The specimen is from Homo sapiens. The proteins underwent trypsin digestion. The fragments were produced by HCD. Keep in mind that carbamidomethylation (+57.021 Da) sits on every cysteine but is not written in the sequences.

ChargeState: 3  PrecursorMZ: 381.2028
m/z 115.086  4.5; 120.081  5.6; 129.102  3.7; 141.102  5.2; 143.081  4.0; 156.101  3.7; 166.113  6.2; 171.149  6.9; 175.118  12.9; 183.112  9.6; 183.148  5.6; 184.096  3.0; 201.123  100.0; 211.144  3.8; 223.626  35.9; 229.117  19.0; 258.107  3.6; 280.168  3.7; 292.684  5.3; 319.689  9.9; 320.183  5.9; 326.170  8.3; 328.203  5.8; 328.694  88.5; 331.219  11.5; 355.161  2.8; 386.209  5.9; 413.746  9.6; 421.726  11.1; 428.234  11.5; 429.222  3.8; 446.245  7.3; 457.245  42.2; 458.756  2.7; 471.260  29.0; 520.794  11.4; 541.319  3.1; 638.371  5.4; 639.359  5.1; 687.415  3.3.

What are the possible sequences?
DLAADPLN[Deamidated]RR
ID confidence: 0.99
Also possible: none close

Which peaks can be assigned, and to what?
  175.118 y1
  331.219 y2
  166.113 y2 2+
  446.245 y3
  223.626 y3 2+
  280.168 y4 2+
  328.694 y5 2+
  386.209 y6 2+
  421.726 y7 2+
  457.245 y8 2+
  229.117 b2
  428.234 y3-H2O
  429.222 y3-NH3
  541.319 y4-H2O
  639.359 y5-NH3
  320.183 y5-NH3 2+
  201.123 a2
  115.086 internal-AA-CO
  143.081 internal-AA
  183.148 internal-PL-CO
  211.144 internal-PL
  258.107 internal-AAD
  326.170 internal-DPL
  355.161 internal-AADP

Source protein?
Armadillo repeat-containing protein 1 (ARMC1, Q9NVT9), residues 23 to 32.

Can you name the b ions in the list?
b2.